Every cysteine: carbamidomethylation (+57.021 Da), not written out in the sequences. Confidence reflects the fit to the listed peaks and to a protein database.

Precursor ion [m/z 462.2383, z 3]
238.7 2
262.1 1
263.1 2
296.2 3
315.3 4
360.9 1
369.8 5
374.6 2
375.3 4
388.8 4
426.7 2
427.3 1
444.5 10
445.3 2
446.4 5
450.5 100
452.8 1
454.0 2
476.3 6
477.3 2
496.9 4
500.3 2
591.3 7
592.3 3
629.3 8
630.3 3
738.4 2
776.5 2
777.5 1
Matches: {"EIKFEFDTIDK": 0.99}
Matched intensity: 29%
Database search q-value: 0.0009
Neutral mass: 1383.693 Da
Order not shown by the fragments: E1-E5, I9-K11
Ion assignments: y5²⁺ 296.2; b5-H2O²⁺ 315.3; y6²⁺ 369.8; y3 375.3; b6-H2O²⁺ 388.8; b7-H2O²⁺ 446.4; y4 476.3; y4 M+1 477.3; b8-H2O²⁺ 496.9; y5 591.3; y5 M+1 592.3; b5-H2O 629.3; y6 738.4

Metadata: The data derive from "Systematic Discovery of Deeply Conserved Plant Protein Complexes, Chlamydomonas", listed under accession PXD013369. Sample organism: Chlamydomonas reinhardtii. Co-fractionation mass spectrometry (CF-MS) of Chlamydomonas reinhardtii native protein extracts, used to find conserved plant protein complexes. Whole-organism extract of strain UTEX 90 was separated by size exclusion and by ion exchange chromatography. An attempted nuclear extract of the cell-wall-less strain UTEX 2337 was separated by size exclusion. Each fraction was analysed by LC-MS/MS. Conditions of this sample: run type: fraction series; strain: UTEX 2337 (cell wall-less); material: whole cells; extract: nuclear extract (CelLytic PN kit); method: size exclusion fractionation (BioSep-SEC-s4000), Orbitrap Fusion; fraction: 27. The digestion used trypsin. Fragment masses are of low resolution, good to about 0.5 m/z.